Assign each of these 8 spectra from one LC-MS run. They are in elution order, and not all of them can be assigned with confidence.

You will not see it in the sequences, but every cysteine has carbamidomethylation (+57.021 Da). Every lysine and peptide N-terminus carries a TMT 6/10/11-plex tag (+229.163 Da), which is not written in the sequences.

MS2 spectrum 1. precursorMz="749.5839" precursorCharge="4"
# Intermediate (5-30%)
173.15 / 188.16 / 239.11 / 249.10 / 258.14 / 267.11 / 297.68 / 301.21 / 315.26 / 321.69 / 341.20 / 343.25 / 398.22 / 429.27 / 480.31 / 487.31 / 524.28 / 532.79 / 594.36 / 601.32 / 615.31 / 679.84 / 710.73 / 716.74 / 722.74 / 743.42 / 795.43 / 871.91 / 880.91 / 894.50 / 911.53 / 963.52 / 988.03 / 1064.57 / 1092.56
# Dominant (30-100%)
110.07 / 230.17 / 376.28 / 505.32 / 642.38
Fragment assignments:
376.28: y1+
505.32: y2+
642.38: y3+
321.69: y3++
743.42: y4+
343.25: b1+
480.31: b2+
594.36: b3+
297.68: b3++
341.20: b4++
795.43: b5+
398.22: b5++
894.50: b6+
487.31: y2-H2O+
963.52: b7-H3PO4+
1092.56: b8-H3PO4+
615.31: b9-H3PO4++
679.84: b10-H3PO4++
880.91: b15-H3PO4++
315.26: a1+
239.11: int(TH)
249.10: int(EH-H2O)
267.11: int(EH)
110.07: H immonium
230.17: whole tag
Sequence: IHNSNVS(ph)EHEGGSSNM(ox)DMTHEK as its M+1 isotope
Est. probability: 70%
Not ruled out: IHNSNVS(ph)EHEGGSSNMDM(ox)THEK as its M+1 isotope (30%)

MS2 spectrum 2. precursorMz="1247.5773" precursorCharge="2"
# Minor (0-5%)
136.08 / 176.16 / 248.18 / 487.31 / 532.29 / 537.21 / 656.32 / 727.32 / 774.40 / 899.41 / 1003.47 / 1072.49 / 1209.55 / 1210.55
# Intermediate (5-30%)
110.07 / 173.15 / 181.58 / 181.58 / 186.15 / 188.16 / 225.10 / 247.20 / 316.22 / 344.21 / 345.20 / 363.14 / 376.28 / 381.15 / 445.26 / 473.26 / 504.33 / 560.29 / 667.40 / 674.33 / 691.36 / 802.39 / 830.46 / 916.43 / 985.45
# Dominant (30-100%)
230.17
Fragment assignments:
376.28: y1+
504.33: y2+
667.40: y3+
830.46: y4+
344.21: b1+
473.26: b2+
560.29: b3+
674.33: b4+
802.39: b5+
916.43: b6+
1003.47: b7+
487.31: y2-NH3+
656.32: b4-H2O+
899.41: b6-NH3+
985.45: b7-H2O+
1072.49: b8-H3PO4+
1209.55: b9-H3PO4+
316.22: a1+
445.26: a2+
532.29: a3+
774.40: a5+
363.14: int(HEN-H2O)
381.15: int(HEN)
110.07: H immonium
136.08: Y immonium
230.17: whole tag
1210.55: b9-H3PO4+ isotope
Sequence: NESNQNSS(ph)HENIYYQK as its M+1 isotope
Est. probability: 85%
Not ruled out: NESNQNS(ph)SHENIYYQK as its M+1 isotope (15%)
Chemical formula: C97[13C]8H160N27[15N]2O39P | Backbone bonds with an ion: 11 of 15 | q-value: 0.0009 | Order taken from the database: S8-I12

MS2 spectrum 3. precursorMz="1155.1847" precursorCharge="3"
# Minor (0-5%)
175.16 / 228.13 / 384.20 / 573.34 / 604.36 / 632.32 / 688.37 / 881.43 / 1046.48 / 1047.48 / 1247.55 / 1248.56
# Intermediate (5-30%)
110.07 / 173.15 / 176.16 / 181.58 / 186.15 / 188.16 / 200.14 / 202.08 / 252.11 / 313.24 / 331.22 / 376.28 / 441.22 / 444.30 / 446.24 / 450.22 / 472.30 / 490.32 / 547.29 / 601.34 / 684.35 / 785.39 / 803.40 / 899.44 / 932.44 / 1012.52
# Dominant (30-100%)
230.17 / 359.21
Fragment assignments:
376.28: y1+
490.32: y2+
604.36: y3+
1046.48: y6+
331.22: b1+
446.24: b2+
547.29: b3+
684.35: b4+
899.44: b6+
450.22: b6++
1012.52: b7+
632.32: b9++
803.40: b12++
384.20: b5-H2O++
881.43: b6-H2O+
441.22: b6-H2O++
110.07: H immonium
230.17: whole tag
1047.48: y6+ isotope
Sequence: TDTHTNIHNINDNIENSSS(ph)QS(ph)FNNK as its M+1 isotope
Est. probability: 25%
Not ruled out: TDTHTNIHNINDNIENS(ph)SSQS(ph)FNNK as its M+1 isotope (20%); TDTHTNIHNINDNIENSS(ph)SQS(ph)FNNK as its M+1 isotope (15%); TDTHTNIHNINDNIENSS(ph)S(ph)QSFNNK as its M+1 isotope (15%)

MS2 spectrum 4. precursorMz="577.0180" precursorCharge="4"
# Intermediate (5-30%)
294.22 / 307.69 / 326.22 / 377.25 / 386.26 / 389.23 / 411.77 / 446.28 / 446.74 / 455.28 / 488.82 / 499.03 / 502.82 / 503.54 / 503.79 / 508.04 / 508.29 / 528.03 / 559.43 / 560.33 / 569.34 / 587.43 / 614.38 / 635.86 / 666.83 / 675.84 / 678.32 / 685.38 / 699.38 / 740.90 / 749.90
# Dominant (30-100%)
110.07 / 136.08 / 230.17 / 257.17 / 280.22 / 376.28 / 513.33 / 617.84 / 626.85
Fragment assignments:
376.28: y1+
513.33: y2+
257.17: y2++
614.38: y3+
307.69: y3++
389.23: y4++
446.74: y5++
587.43: b1+
294.22: b1++
377.25: b3-H3PO4++
559.43: a1+
110.07: H immonium
136.08: Y immonium
230.17: whole tag
Sequence: KPS(ph)S(ph)S(ph)LDDYTHK
Est. probability: 80%
Not ruled out: KPS(ph)S(ph)SLDDY(ph)THK (5%); KPS(ph)SS(ph)LDDY(ph)THK (5%)

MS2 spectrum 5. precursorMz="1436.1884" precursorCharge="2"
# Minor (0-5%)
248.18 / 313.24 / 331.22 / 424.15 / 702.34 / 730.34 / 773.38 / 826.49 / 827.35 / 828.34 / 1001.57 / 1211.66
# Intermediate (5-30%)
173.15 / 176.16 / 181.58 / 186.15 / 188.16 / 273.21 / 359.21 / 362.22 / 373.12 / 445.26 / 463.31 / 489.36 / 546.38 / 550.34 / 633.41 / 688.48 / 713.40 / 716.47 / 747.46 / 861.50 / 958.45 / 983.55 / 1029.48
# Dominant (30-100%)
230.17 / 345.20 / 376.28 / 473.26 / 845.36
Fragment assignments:
376.28: y1+
489.36: y2+
546.38: y3+
633.41: y4+
747.46: y5+
861.50: y6+
345.20: b1+
473.26: b2+
730.34: b4+
845.36: b5+
958.45: b6+
1029.48: b7+
827.35: b5-H2O+
828.34: b5-NH3+
445.26: a2+
702.34: a4+
373.12: int(PCD)
230.17: whole tag
Sequence: DQPCDIAS(ph)QESNELINNSGIK as its M+1 isotope
Est. probability: 55%
Not ruled out: DQPCDIASQES(ph)NELINNSGIK as its M+1 isotope (45%)

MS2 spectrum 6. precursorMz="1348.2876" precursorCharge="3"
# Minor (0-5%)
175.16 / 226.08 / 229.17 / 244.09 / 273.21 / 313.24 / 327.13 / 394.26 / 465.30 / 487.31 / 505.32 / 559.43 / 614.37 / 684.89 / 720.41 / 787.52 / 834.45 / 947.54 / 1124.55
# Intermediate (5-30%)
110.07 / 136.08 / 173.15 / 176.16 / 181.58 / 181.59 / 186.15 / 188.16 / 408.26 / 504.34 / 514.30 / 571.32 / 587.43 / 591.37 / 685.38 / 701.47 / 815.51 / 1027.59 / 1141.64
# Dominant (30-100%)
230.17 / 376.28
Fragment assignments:
376.28: y1+
504.34: y2+
591.37: y3+
720.41: y4+
834.45: y5+
947.54: y6+
587.43: b1+
701.47: b2+
815.51: b3+
408.26: b3++
1027.59: b5+
514.30: b5++
1141.64: b6+
571.32: b6++
684.89: b8++
487.31: y2-NH3+
559.43: a1+
787.52: a3+
226.08: int(NE-H2O)
244.09: int(NE)
327.13: int(NPD)
136.08: Y immonium
230.17: whole tag
685.38: b8++ isotope
Sequence: KNNPDNINECNNYDYNEIS(ph)EDLNESQK as its M+2 isotope
Est. probability: 55%
Not ruled out: KNNPDNINECNNY(ph)DYNEISEDLNESQK as its M+2 isotope (15%); KNNPDNINECNNYDY(ph)NEISEDLNESQK as its M+2 isotope (15%)

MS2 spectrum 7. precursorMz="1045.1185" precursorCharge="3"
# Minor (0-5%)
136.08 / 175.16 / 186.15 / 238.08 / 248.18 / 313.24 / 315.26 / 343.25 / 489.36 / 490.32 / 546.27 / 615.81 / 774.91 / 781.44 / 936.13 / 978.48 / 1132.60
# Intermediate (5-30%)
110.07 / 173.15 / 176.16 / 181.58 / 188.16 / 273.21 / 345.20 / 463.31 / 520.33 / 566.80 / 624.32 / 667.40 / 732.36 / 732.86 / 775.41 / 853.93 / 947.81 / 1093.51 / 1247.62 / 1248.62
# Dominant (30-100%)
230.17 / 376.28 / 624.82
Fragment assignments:
376.28: y1+
463.31: y2+
520.33: y3+
667.40: y4+
781.44: y5+
345.20: b1+
546.27: b3+
1132.60: b6+
566.80: b6++
1247.62: b7+
624.32: b7++
732.36: b9-H3PO4++
230.17: whole tag
624.82: b7++ isotope
1248.62: b7+ isotope
Sequence: DSNKNDDFS(ph)LES(ph)TS(ph)NNFGSK
Est. probability: 40%
Not ruled out: DSNKNDDFS(ph)LES(ph)T(ph)SNNFGSK (30%); DSNKNDDFS(ph)LEST(ph)S(ph)NNFGSK (25%)

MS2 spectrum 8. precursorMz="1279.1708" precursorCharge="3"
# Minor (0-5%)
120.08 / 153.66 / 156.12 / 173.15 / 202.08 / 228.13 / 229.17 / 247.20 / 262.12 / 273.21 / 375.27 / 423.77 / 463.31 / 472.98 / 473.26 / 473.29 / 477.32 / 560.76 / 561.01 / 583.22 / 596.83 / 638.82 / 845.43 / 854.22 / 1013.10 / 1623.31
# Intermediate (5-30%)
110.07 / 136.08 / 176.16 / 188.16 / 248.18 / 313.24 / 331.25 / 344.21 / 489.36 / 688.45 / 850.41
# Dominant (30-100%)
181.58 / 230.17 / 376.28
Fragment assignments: no ion series assigned
Sequence: no peptide assigned

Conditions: The sample is from Plasmodium falciparum 3D7. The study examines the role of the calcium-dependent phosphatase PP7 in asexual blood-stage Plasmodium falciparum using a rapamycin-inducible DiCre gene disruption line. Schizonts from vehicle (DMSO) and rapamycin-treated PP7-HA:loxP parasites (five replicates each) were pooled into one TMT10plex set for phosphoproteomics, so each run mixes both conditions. Recorded for this sample: strain: 3D7 DiCre PP7-HA:loxP; material: schizonts (saponin-lysed parasite pellet); medium: RPMI 1640 with Albumax II in human erythrocytes; extract: SMOAC phosphopeptide enrichment, basic reversed-phase fractionation; tmt channels: vehicle (DMSO) vs rapamycin-induced PP7 disruption, 5 each; fraction: fraction 4. The proteins underwent trypsin digestion. The measurements used Orbitrap Eclipse as the mass spectrometer and HCD for fragmentation.